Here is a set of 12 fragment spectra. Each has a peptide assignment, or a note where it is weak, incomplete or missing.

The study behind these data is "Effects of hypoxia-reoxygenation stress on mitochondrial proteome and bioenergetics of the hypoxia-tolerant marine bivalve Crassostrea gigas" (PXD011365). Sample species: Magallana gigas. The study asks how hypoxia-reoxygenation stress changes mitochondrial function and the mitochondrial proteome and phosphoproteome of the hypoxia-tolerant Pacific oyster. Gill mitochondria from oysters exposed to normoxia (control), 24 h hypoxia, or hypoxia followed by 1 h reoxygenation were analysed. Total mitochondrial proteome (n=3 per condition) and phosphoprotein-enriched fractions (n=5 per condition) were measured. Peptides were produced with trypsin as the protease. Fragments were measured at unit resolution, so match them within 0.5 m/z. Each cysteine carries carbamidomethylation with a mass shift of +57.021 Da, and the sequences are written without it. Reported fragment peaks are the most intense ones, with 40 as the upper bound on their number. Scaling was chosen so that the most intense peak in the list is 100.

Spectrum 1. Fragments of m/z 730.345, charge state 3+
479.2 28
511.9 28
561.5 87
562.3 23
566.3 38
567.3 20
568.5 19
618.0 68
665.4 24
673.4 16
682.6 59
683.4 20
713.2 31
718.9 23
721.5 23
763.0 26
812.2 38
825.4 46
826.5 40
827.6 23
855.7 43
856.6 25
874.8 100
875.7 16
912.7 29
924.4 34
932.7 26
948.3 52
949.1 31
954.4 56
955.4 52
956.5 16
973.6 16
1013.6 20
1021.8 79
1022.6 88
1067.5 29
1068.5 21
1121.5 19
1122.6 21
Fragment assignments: nothing assigned
Plausible peptides: not identified
Observed mass: 2188.013 Da

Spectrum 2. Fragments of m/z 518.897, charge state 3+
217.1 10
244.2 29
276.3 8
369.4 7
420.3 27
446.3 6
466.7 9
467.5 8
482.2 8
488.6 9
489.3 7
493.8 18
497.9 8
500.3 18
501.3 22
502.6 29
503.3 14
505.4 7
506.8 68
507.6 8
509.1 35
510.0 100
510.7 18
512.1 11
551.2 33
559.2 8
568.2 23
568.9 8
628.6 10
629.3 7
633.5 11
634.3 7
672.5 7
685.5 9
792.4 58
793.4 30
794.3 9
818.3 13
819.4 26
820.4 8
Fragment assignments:
y3	420.3
y4	551.2
y4^2	276.3
y5^2	369.4
b9	818.3
b10^2	502.6
b11^2	568.2
b10-H2O^2	493.8
b11-H2O^2	559.2
Plausible peptides: {"KSQGESGSGWMMNR": 0.85}
Elemental formula: C62H99N21O22S2 | Calculated mass: 1553.6715 Da | Share of listed intensity explained: 22% | Backbone bonds with an ion: 3 of 13 | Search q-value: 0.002 | Observed mass: 1553.669 Da | Residues whose order the peaks leave open: K1-G9, M12-R14

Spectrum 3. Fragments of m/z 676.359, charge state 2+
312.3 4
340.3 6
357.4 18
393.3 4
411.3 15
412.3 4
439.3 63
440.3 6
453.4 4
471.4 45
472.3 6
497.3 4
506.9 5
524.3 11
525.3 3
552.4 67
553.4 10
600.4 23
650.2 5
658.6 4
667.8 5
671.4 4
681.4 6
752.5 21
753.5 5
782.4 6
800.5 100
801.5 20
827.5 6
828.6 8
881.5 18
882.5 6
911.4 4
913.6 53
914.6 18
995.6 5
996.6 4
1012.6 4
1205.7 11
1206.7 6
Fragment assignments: nothing assigned
Plausible peptides: no confident match
Observed mass: 1350.703 Da

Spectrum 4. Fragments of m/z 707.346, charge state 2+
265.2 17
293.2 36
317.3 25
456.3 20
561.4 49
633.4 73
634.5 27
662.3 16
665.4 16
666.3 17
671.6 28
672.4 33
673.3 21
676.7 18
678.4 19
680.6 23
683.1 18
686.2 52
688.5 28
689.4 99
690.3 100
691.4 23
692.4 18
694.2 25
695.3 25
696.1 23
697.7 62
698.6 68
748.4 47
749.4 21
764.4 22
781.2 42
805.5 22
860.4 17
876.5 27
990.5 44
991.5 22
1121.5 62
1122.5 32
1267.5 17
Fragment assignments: nothing assigned
Plausible peptides: none found
Observed mass: 1412.677 Da

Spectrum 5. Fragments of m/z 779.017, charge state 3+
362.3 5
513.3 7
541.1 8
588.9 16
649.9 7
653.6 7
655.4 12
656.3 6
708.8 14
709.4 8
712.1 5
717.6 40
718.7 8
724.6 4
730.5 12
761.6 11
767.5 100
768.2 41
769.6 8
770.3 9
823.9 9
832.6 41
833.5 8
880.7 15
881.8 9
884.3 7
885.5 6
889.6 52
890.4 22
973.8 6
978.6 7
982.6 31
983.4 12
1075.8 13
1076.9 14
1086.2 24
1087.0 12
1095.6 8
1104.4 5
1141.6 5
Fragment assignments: nothing assigned
Plausible peptides: unidentified
Observed mass: 2334.029 Da

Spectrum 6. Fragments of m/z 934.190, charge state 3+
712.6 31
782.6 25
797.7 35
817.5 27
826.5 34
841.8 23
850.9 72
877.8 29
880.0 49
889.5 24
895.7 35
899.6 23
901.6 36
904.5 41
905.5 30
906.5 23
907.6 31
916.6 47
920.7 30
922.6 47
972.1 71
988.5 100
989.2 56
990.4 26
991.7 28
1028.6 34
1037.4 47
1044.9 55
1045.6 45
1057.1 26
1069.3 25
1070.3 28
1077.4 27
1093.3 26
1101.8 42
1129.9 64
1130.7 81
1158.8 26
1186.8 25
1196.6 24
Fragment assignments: nothing assigned
Plausible peptides: unidentified
Observed mass: 2799.548 Da

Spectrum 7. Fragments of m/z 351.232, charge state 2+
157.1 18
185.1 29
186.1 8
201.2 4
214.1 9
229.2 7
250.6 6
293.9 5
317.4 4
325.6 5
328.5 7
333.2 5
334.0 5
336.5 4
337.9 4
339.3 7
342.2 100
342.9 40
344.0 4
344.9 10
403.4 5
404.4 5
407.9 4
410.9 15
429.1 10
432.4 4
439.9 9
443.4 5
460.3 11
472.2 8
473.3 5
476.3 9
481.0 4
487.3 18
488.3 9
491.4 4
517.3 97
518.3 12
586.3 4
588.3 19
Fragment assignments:
y3	317.4
y5	517.3
y6	588.3
b2	185.1
y2-NH3	201.2
a2	157.1
p-H2O^2	342.2
y5 iso1	518.3
Plausible peptides: {"LASIVAK": 0.10, "LASAVLK": 0.10}
The fragments do not clearly separate these candidates.
Observed mass: 700.449 Da

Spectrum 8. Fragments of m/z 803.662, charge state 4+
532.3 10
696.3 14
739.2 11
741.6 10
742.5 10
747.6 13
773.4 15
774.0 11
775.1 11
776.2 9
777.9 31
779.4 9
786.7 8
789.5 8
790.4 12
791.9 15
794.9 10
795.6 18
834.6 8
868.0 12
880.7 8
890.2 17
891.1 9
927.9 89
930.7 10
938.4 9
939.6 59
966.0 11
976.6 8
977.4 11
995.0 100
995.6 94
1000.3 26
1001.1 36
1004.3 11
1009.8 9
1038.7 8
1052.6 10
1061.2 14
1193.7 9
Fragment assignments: nothing assigned
Plausible peptides: unknown
Observed mass: 3210.619 Da

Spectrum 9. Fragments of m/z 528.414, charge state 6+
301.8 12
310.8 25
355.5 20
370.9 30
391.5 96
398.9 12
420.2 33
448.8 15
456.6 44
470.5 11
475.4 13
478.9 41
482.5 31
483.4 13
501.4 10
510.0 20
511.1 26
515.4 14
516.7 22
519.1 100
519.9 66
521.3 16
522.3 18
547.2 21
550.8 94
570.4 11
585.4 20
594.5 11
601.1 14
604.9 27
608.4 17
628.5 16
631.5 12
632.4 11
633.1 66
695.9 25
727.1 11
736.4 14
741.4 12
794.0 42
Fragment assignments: nothing assigned
Plausible peptides: unassigned
Observed mass: 3164.440 Da

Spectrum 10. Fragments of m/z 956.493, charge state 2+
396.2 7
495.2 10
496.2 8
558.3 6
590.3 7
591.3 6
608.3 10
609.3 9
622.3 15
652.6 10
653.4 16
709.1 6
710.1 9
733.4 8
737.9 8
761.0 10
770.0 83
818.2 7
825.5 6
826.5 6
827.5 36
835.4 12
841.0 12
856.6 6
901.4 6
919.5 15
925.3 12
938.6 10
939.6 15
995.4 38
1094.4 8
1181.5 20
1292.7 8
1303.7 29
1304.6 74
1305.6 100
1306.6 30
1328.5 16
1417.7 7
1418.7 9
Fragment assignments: nothing assigned
Plausible peptides: not identified
Observed mass: 1910.971 Da

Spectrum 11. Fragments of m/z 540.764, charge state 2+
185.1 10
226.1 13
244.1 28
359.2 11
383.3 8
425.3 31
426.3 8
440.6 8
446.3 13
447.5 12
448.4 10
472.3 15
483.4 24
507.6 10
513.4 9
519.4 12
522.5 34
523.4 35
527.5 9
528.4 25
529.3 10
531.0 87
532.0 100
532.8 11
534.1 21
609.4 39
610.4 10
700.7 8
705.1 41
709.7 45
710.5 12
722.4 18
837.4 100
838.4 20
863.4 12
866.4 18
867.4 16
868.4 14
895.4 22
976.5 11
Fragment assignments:
y3	425.3
y4	522.5
y5	609.4
y7	837.4
b3	244.1
b5	472.3
b3-H2O	226.1
p-H2O^2	532.0
y3 iso1	426.3
y5 iso1	610.4
y7 iso1	838.4
Plausible peptides: {"VSGLDSPDYK": 0.55}
Observed mass: 1079.513 Da

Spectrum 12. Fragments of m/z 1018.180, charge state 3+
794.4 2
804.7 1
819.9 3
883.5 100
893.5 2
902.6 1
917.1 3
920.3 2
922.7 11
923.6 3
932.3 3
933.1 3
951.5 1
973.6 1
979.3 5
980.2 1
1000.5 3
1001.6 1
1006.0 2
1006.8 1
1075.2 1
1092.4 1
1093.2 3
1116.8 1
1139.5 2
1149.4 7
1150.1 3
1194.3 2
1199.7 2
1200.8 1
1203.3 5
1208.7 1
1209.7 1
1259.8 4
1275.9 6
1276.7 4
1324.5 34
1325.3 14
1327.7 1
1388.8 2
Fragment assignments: nothing assigned
Plausible peptides: no confident match
Observed mass: 3051.518 Da